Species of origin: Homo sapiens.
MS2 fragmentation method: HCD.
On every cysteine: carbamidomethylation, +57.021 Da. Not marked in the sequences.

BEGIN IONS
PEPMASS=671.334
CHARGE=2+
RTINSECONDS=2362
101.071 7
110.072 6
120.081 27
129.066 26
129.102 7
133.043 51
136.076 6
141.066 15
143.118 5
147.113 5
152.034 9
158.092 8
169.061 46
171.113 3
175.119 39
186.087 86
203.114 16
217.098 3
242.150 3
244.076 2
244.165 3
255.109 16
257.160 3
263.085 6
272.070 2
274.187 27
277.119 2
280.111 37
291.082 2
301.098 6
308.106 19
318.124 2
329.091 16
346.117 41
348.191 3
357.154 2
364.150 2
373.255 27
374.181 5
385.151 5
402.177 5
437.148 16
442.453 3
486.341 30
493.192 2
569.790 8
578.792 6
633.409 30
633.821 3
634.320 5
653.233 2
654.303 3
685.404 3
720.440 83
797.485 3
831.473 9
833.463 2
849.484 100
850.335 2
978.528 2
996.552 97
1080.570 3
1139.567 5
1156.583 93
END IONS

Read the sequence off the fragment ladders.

The 2+ precursor ion, m/z 671.334, has neutral mass 1340.653 Da.

y series, read from the C-terminus, beginning at water plus a proton (19.018):
y1 175.119: +156.101 = R
y2 274.187: +99.068 = V
y3 373.255: +99.068 = V
y4 486.341: +113.086 = L/I
y5 633.409: +147.068 = F
y6 720.440: +87.031 = S
y7 849.484: +129.044 = E
y8 996.552: +147.068 = F
y9 1156.583: +160.031 = C(+57.02)
Last y -> MH+ (whole peptide): 185.08 = a gap consistent with A + N, or G + Q

In the b series, reading runs from the N-terminus and begins at a proton (1.007):
b2 186.087: +185.080 = a gap consistent with A + N, or G + Q
b3 346.117: +160.030 = C(+57.02)
b4 493.192: +147.075 = F

Putting the steps together: <185.080>CFESFLVVR. This is not a full sequence. L is written for L/I.

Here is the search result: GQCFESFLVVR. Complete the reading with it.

185.080 = GQ (calculated 185.080)
Its calculated mass is 1340.655 Da, and the precursor gives 1340.653.

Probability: 99%
Peak assignments: 175.119 y1; 274.187 y2; 373.255 y3; 486.341 y4; 633.409 y5; 720.440 y6; 849.484 y7; 996.552 y8; 1156.583 y9; 578.792 y9 2+; 186.087 b2; 346.117 b3; 493.192 b4; 257.160 y2-NH3; 831.473 y7-H2O; 569.790 y9-H2O 2+; 633.821 y10-H2O 2+; 169.061 b2-NH3; 329.091 b3-NH3; 158.092 a2; 318.124 a3; 277.119 internal FE; 280.111 internal CF-CO; 308.106 internal CF; 348.191 internal SFL; 364.150 internal FES; 437.148 internal CFE; 101.071 immonium Q; 120.081 immonium F; 133.043 immonium C(cam)